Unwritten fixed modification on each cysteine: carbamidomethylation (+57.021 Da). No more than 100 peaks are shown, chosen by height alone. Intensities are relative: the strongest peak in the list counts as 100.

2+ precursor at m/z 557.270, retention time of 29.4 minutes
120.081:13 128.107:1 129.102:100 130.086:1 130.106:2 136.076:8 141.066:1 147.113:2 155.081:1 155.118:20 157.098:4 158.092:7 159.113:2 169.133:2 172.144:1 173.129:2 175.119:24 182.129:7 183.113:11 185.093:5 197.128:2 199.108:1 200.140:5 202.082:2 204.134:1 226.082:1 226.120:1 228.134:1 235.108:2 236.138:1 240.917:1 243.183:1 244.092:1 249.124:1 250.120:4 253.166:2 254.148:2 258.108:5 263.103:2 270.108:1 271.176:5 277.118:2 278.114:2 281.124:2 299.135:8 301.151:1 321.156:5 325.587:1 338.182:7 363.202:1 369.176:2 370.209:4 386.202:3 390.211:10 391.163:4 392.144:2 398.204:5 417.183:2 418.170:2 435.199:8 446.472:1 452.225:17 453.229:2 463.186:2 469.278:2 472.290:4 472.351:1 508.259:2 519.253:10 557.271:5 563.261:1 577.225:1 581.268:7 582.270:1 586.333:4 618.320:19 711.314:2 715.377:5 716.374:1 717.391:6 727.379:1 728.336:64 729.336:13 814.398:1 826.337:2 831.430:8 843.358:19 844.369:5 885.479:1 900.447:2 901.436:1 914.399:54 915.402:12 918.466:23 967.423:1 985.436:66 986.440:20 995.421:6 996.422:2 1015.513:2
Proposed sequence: KAADFENYR
Assignment confidence: 0.99
Alternative assignments: none
Mods: none
Matched intensity: 60%
Cleavages seen: 8 of 8
Source protein: Protein GrpE (grpE, Q73Q17)
Location: 93-101
Measured neutral mass: 1112.525 Da
Stretches of unproven order: none
Peak labels: Imm-F at 120.081; Imm-Y at 136.076; y1-17 at 158.092; a2 at 172.144; y1 at 175.119; b2-18 at 182.129; b2-17 at 183.113; b4-17(2+) at 185.093; b2 at 200.140; int. EN-18 at 226.082; int. DF-28 at 235.108; a3 at 243.183; int. EN at 244.092; int. FE-28 at 249.124; int. NY-28 at 250.120; b3-18 at 253.166; b3-17 at 254.148; int. AAD at 258.108; int. DF at 263.103; b3 at 271.176; int. FE at 277.118; int. NY at 278.114; y2-17 at 321.156; y2 at 338.182; b4-17 at 369.176; b4 at 386.202; int. FEN at 391.163; int. DFE at 392.144; y3-17 at 435.199; y3 at 452.225; y3 M+1 at 453.229; p(2+) at 557.271; y4-18 at 563.261; y4 at 581.268; y4 M+1 at 582.270; y5-17 at 711.314; y5 at 728.336; y5 M+1 at 729.336; y6-17 at 826.337; y6 at 843.358; y6 M+1 at 844.369; y7 at 914.399; y7 M+1 at 915.402; y8-18 at 967.423; y8 at 985.436; y8 M+1 at 986.440
Likely also present: VPSNVVEGSAR [z=2] - b2 at 197.128; y4 at 390.211; b4 at 398.204; y5 at 519.253; y6 at 618.320; y7 at 717.391; y8 at 831.430; y9 at 918.466; y10 at 1015.513

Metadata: The sample was taken from Treponema denticola ATCC 35405. Recorded for this sample: strain: ATCC 35405. Enzymatic digestion was performed using trypsin. Spectra were acquired on Q Exactive.